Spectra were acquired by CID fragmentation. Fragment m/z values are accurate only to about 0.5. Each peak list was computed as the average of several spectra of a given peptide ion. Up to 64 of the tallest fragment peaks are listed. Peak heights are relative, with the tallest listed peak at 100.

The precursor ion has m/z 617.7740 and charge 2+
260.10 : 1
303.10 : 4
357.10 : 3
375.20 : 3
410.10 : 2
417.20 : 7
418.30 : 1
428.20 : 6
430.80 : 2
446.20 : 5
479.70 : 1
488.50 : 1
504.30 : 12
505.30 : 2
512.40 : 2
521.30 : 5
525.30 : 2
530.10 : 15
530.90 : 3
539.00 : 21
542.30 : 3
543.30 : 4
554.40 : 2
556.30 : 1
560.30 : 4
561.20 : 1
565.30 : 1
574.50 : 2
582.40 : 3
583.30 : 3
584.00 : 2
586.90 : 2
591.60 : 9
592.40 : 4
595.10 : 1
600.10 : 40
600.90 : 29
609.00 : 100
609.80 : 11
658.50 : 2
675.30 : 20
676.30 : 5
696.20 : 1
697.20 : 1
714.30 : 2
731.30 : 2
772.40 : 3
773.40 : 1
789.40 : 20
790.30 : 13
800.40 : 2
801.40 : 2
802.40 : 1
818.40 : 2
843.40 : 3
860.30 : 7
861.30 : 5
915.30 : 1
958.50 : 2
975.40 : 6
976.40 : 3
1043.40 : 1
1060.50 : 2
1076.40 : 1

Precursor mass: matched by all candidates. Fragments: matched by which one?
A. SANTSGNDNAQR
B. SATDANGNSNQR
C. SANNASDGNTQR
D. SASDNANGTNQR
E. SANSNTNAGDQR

Chosen: B (SATDANGNSNQR). Count the b and y ions that match: 8 for A, 19 for B, 5 for C, 7 for D and 6 for E.

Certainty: 0.99
Peak annotations:
ion	m/z
y2	303.10
y3	417.20
y4	504.30
y6	675.30
y7	789.40
y8	860.30
y9	975.40
y10(2+)	539.00
b4	375.20
b5	446.20
b6	560.30
y7-17	772.40
y8-17	843.40
b4-18	357.10
b5-18	428.20
b6-18	542.30
b6-17	543.30
b8-17	714.30
b7-17 or y5-18	600.10
prec-18(2+)	609.00
y3+i	418.30
y4+i	505.30
b6+i	561.20
y6+i	676.30
y7-17+i	773.40
y7+i	790.30
y8+i	861.30
y9+i	976.40